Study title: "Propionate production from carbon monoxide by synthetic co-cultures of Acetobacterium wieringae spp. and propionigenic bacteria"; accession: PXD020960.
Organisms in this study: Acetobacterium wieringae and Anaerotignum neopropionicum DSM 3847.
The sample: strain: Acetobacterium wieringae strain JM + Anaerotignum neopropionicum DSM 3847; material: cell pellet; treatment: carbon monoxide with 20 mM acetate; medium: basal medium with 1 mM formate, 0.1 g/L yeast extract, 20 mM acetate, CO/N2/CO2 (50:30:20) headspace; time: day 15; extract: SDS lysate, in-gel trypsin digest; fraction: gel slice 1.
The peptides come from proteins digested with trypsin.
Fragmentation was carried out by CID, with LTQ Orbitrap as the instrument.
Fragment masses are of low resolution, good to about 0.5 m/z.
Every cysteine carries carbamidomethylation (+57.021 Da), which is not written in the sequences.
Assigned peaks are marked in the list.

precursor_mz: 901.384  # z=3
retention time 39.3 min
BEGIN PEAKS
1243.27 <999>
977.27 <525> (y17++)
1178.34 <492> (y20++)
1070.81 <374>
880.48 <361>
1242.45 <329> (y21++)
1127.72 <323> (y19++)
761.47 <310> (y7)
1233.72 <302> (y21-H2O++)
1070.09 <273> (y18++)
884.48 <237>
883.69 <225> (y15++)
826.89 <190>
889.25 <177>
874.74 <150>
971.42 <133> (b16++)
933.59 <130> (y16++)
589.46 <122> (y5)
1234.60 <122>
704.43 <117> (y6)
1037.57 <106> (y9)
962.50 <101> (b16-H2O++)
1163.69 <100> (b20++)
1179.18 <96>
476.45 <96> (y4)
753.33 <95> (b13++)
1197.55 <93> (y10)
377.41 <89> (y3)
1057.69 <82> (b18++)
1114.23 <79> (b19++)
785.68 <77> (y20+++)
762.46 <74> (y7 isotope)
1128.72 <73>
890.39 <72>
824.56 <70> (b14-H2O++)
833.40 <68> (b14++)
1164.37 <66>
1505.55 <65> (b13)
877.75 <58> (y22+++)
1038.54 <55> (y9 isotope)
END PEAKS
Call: AM(+15.99)ETDWSVDHGPYCEFGDLVTTR
Confidence: confident, 99%
Modifications: oxidation on M2 | Formula: C116H168N30O41S2 | Calculated mass: 2701.1425 Da | Share of listed intensity explained: 61% | Cleavages seen: 15 of 22